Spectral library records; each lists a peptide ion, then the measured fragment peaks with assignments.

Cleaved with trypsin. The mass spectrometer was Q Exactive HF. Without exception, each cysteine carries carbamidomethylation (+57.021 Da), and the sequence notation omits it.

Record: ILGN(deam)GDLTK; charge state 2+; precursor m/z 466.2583
69.071 3
72.081 1
84.081 2 "K-NH3 immonium"
86.097 100 "L/I immonium"
129.102 3 "y1-H2O"
131.081 3
147.113 3 "y1"
159.076 2
171.112 2 "internal-LG"
175.119 1
199.180 28 "a2"
210.647 2
227.175 5 "b2"
230.150 2 "y2-H2O"
248.160 8 "y2"
288.081 2 "internal-N(deam)GD"
327.093 1
345.104 4 "internal-GN(deam)GD"
349.161 2
361.244 4 "y3"
367.174 1
395.168 3
412.184 1
428.141 1
430.192 3
446.152 1
458.188 2
533.292 5 "y5"
541.227 1
559.236 1
648.321 2 "y6"
658.364 2
659.365 5
687.328 1 "y7-H2O"
705.340 17 "y7"
818.424 4 "y8"
Certainty: 99%

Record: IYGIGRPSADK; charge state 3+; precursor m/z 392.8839
84.081 23 "K-NH3 immonium"
86.097 100 "L/I immonium"
87.056 2
88.040 4 "D immonium"
91.055 2
119.049 2
120.081 3
129.102 19 "y1-H2O"
130.086 17 "y1-NH3"
136.076 77 "Y immonium"
143.118 20 "internal-GI-CO"
147.113 19 "y1"
149.023 22
157.133 7
167.033 4
169.133 2
171.113 3 "internal-GI"
175.119 3
185.164 6
193.097 2 "internal-YG-CO"
200.140 4
210.669 3
213.160 3
221.092 4 "internal-YG"
226.119 3
228.133 3 "internal-GIG"
235.144 6
244.130 2 "y2-H2O"
244.164 3
246.181 4
249.159 15 "a2"
250.118 3
251.103 2
262.139 5 "y2"
278.114 7
359.156 4
371.156 3 "internal-PSAD"
384.235 4 "internal-GIGR"
422.236 3 "y8++"
441.180 4
450.748 14 "y9++"
458.224 2
517.260 3 "y5"
523.289 4
532.280 4 "y10++"
557.301 3
571.311 3
584.274 6
599.354 2
601.364 2
602.288 2
611.359 5
639.356 2
682.395 2
686.350 5
697.359 2
712.370 2 "y7-H2O"
713.357 3 "y7-NH3"
730.383 13 "y7"
754.383 13
772.394 4
843.465 3 "y8"
900.487 7 "y9"
917.443 4
Certainty: 99%

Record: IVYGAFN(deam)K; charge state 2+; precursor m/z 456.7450
69.071 4
70.066 1
72.081 22 "V immonium"
84.081 4 "K-NH3 immonium"
86.097 100 "L/I immonium"
120.081 8 "F immonium"
129.102 8 "y1-H2O"
130.086 3 "y1-NH3"
136.076 14 "Y immonium"
147.113 9 "y1"
185.165 58 "a2"
191.118 2 "internal-AF-CO"
210.733 2
213.159 13 "b2"
219.113 1 "internal-AF"
221.092 13 "internal-YG"
226.119 2
235.144 2
244.128 3 "y2-H2O"
262.139 16 "y2"
263.103 4 "internal-FN(deam)"
276.133 2 "internal-GAF"
292.129 15 "internal-YGA"
320.162 2 "internal-VYG"
334.138 2 "internal-AFN(deam)"
391.153 3
407.155 2
409.208 12 "y3"
411.203 3
439.197 1 "internal-YGAF"
480.245 5 "y4"
537.267 10 "y5"
554.222 3
700.330 17 "y6"
799.402 2 "y7"
Certainty: 99%